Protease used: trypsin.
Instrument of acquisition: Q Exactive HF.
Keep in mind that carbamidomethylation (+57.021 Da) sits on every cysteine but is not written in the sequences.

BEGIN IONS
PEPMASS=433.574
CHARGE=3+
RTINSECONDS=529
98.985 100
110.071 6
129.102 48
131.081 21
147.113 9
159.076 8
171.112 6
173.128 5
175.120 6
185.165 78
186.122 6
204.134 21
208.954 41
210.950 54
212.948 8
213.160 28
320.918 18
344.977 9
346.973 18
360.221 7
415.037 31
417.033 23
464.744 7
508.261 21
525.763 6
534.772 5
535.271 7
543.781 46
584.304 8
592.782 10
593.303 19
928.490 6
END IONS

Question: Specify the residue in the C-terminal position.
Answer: Lysine, written K.

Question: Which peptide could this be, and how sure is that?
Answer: IVASTDKSHGVGK (prob. 99%)

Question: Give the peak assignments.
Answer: y1 +K 147.113; y2 +G 204.134; y4 +GV 360.221; y6 +SH 584.304; y9 +TDK 928.490; y9^2 464.744; y10^2 +S 508.261; y11^2 +A 543.781; y12^2 +V 593.303; b2 +IV 213.160; y1-H2O 129.102; y2-H2O 186.122; y11-H2O^2 534.772; y11-NH3^2 535.271; a2 185.165; imm H 110.071

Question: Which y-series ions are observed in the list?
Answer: y1, y2, y4, y6, y9, y10, y11 and y12.

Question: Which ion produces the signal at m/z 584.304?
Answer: m/z 584.304 is due to y6, that is, the last 6 residues (SHGVGK), charge 1+.